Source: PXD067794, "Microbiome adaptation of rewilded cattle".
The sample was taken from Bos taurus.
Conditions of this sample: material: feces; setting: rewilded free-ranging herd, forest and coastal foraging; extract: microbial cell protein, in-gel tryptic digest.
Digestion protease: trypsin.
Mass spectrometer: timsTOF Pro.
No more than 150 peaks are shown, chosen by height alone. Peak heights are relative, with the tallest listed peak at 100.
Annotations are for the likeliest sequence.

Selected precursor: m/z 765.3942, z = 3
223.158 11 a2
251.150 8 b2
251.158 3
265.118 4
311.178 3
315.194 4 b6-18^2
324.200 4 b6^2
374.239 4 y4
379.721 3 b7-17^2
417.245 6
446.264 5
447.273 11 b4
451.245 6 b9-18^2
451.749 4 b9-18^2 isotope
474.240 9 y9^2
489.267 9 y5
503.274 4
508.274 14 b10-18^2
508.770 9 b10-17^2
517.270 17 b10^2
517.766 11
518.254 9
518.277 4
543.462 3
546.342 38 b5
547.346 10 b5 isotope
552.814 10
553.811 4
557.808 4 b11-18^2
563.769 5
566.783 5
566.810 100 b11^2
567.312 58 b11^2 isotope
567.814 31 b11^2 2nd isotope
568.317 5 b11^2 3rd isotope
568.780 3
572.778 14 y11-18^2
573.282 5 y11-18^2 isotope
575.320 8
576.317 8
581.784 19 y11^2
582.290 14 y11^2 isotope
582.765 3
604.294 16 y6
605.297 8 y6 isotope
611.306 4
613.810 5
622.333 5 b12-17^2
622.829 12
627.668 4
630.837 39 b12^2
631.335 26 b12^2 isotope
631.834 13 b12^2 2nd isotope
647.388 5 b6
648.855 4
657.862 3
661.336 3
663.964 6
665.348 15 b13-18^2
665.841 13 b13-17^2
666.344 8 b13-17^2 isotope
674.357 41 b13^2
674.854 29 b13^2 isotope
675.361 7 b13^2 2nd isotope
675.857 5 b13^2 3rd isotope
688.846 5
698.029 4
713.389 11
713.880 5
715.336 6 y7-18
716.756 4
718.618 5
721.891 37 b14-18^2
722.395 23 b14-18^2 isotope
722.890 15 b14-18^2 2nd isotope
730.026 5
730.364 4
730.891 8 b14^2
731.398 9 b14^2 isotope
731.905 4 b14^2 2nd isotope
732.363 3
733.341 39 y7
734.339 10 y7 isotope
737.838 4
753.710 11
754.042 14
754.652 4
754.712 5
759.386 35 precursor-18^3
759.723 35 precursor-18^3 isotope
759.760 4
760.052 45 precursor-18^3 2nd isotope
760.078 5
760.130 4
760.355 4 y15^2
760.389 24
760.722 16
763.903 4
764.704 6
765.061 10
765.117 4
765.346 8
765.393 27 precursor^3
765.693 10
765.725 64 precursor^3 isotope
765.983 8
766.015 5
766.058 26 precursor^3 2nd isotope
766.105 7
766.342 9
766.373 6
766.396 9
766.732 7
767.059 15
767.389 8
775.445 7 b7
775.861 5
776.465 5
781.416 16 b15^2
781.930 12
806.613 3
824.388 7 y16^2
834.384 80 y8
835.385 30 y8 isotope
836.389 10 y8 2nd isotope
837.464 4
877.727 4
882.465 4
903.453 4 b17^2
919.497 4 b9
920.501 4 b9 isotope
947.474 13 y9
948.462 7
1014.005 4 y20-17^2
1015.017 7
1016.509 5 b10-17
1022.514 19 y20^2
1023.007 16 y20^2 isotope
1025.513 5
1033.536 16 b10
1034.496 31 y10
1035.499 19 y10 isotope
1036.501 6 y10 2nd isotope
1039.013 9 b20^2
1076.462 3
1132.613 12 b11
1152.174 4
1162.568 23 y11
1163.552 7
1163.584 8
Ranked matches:
1. HIPVVTQGSNVQSLTQ[+0.9840]DDGVAK, probability 99%
Modifications: deamidation on Q16; Calculated mass: 2293.1550 Da; Bond coverage: 16 of 21; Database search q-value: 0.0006; Protein's organism: Bos taurus; Neutral mass: 2293.161 Da